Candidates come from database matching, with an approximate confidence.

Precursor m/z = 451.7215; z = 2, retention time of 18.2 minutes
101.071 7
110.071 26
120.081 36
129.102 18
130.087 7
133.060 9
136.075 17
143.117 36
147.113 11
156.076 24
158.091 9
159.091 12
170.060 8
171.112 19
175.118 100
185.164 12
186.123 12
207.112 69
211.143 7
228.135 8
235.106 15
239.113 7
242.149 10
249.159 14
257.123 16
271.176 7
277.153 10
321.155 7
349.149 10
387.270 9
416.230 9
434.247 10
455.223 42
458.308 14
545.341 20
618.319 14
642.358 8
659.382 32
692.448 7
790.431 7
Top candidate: SFNVPTTH
Conf.: almost certain, 98%
PTMs: none; Monoisotopic mass: 901.4294 Da; Explained intensity: 35%; Bond coverage: 5 of 7; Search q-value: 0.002; Specificity: one end was not made by the enzyme; Stretches of unproven order: S1-F2, P5-T6
Annotation:
207.112 a(2)
455.223 y(4)
120.081 F immonium
110.071 H immonium
156.076 y(1)
257.123 y(2)
235.106 b(2)
349.149 b(3)
321.155 a(3)
239.113 y(2)-18

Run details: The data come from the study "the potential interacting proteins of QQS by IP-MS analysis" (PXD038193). The sample was prepared from Arabidopsis thaliana. The sample: material: anthers; time: flower stage 12-15; genotype: QQS overexpression (35S:QQS-Flag); extract: anti-FLAG immunoprecipitation. The peptides result from digestion with trypsin. Which instrument and fragmentation? LTQ and HCD.